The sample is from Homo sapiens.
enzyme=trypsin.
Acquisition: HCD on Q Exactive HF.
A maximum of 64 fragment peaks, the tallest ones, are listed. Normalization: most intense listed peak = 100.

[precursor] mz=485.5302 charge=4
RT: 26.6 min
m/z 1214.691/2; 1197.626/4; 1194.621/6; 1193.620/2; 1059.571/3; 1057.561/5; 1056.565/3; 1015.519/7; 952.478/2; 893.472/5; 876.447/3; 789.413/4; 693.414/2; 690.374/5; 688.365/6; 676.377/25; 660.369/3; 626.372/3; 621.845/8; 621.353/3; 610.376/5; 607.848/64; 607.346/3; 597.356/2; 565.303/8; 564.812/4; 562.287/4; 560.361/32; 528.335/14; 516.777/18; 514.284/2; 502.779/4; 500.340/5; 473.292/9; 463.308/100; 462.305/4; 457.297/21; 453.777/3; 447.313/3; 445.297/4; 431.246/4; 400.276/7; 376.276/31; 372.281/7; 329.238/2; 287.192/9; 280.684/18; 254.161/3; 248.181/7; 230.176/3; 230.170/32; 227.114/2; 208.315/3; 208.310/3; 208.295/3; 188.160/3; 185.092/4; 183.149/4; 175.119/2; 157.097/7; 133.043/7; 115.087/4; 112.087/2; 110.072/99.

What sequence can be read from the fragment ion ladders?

The precursor at m/z 485.5302, charge 4+, has a neutral mass of 1938.092 Da.

Reading from the C-terminal end, the y series starts at water plus a proton (19.018):
y1 376.276: +357.258 = K(+229.16)
y2 463.308: +87.032 = S
y3 560.361: +97.053 = P
MH+ exceeds the last y ion by 1378.74, corresponding to an unresolved gap

b-ion ladder, read starting at the N-terminus, from a single proton (1.007):
b1 287.192: +286.185 = G with the terminal +229.16
b2 400.276: +113.084 = L/I
b3 457.297: +57.021 = G
b4 528.335: +71.038 = A
b5 688.365: +160.030 = C(+57.02)
b6 789.413: +101.048 = T
b7 876.447: +87.034 = S

Joining the ladders at b 876.447 and y 560.361: 503.30 = an unresolved gap

The steps fix (+229.16)-GLGAC(+57.02)TS[gap 503.30]PSK(+229.16), where a mass stands for residues that they leave open. I and L are not distinguished.

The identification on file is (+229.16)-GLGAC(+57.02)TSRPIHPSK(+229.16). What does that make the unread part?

503.30 Da is RPIH, whose residues add up to 503.297.
Peptide mass: 1938.087 Da (calculated).

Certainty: confident
Assigned peaks: 110.07 (immonium H) | 112.09 (immonium R-NH3) | 133.04 (immonium C(cam)) | 157.10 (PS-CO internal) | 185.09 (PS internal) | 230.17 (intact tag) | 254.16 (RP internal) | 280.68 (y3++) | 287.19 (b1) | 372.28 (a2) | 376.28 (y1) | 400.28 (b2) | 445.30 (y2-H2O) | 457.30 (b3) | 463.31 (y2) | 500.34 (a4) | 516.78 (b8++) | 528.34 (b4) | 560.36 (y3) | 565.30 (b9++) | 621.85 (b10++) | 626.37 (y9++) | 660.37 (a5) | 688.37 (b5) | 690.37 (b11++) | 789.41 (b6) | 876.45 (b7) | 1015.52 (b8-NH3)